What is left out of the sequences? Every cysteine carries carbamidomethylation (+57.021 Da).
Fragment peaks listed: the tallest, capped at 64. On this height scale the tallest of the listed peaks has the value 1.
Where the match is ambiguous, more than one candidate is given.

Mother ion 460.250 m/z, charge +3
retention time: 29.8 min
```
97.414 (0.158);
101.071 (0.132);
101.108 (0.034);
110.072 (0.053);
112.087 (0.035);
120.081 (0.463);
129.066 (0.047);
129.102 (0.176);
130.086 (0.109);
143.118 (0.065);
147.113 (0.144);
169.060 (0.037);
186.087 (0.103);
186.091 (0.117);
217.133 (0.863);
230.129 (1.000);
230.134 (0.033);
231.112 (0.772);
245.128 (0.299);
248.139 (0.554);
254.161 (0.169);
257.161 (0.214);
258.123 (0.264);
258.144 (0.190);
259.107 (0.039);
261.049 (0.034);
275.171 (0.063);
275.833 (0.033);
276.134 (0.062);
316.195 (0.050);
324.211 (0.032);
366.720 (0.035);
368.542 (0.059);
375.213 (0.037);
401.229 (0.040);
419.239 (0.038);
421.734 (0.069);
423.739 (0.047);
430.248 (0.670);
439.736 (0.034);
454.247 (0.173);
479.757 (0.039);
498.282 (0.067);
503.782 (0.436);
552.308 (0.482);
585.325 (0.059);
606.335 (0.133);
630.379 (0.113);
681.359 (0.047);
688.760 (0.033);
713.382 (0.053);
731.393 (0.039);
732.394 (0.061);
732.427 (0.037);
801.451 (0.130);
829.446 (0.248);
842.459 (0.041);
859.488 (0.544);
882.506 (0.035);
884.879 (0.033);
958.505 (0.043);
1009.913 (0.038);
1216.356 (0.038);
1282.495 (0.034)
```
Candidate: QFPFPRPPHQK (99%)
Mods: none; Elemental formula: C66H95N19O14; Calculated monoisotopic mass: 1377.7306 Da; Intensity explained: 65%; Measured neutral mass: 1377.728 Da
Assigned peaks: 101.07: a1 | 101.11: immonium K | 110.07: immonium H | 112.09: immonium R-NH3 | 120.08: immonium F | 129.10: y1-H2O | 130.09: y1-NH3 | 147.11: y1 | 217.13: FP-CO internal | 245.13: FP internal | 248.14: a2 | 254.16: PR internal | 257.16: y2-H2O | 258.12: b2-H2O | 258.14: y2-NH3 | 259.11: b2-NH3 | 275.17: y2 | 276.13: b2 | 368.54: y9+++ | 401.23: FPR internal | 421.73: y7-NH3++ | 430.25: y7++ | 454.25: p-H2O+++ | 498.28: PFPR internal | 503.78: y8++ | 552.31: y9++ | 585.33: PRPPH internal | 606.34: y5 | 713.38: PRPPHQ internal | 842.46: y7-NH3 | 859.49: y7

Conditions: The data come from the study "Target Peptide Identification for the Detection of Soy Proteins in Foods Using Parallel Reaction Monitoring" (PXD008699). The analysed material came from Glycine max. Experimental condition: material: seed (soy ingredient); extract: Tris-HCl urea DTT PVPP buffer, tryptic digest. The protein sample was treated with trypsin for digestion. Fragment spectra were generated by HCD and measured on Q Exactive.